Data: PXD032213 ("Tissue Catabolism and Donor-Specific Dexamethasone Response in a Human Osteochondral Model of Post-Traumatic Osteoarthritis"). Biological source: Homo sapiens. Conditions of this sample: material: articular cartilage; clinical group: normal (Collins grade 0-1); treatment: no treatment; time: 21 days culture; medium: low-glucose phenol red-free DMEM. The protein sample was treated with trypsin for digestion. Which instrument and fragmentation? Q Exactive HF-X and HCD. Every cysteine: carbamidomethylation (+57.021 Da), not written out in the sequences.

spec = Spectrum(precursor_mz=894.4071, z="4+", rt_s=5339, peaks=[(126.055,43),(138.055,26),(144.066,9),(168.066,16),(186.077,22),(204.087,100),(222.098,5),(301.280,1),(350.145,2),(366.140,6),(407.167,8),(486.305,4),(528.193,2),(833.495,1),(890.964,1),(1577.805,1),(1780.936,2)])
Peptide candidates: no reliable match
Measured neutral mass: 3573.599 Da